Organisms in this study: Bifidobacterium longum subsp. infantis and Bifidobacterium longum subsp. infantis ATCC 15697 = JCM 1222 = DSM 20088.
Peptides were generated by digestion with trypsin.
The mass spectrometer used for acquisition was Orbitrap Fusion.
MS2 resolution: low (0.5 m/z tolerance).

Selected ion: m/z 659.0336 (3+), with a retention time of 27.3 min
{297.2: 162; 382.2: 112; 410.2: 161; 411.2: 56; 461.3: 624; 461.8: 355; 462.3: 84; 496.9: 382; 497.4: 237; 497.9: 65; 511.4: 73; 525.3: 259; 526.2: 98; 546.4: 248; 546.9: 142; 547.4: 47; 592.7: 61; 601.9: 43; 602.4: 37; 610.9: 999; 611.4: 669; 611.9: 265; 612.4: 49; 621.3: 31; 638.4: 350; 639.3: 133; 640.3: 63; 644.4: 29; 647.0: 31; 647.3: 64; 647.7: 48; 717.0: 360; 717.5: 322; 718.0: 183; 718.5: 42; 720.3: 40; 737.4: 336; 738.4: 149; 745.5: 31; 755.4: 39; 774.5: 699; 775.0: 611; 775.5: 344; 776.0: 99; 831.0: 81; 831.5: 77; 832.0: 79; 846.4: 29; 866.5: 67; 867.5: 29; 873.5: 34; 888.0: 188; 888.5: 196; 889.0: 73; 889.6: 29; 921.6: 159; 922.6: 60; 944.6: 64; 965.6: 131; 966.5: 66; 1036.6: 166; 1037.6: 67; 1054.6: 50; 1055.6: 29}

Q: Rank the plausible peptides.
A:
* EANLDLVEVAPNAKPPVAK	99%

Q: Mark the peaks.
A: 511.4 (y5), 921.6 (y9), 461.3 (y9^2), 496.9 (y10^2), 546.4 (y11^2), 610.9 (y12^2), 717.0 (y14^2), 774.5 (y15^2), 831.0 (y16^2), 888.0 (y17^2), 755.4 (b7), 1054.6 (b10), 297.2 (b3-H2O), 410.2 (b4-H2O), 525.3 (b5-H2O), 638.4 (b6-H2O), 737.4 (b7-H2O), 866.5 (b8-H2O), 965.6 (b9-H2O), 1036.6 (b10-H2O), 526.2 (b5-H2O isotope), 922.6 (y9 isotope), 966.5 (b9-H2O isotope), 1037.6 (b10-H2O isotope), 1055.6 (b10 isotope)

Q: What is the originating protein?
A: Translation initiation factor IF-3 (Blon_0902, B7GQC2, Bifidobacterium longum), residues 15 to 33.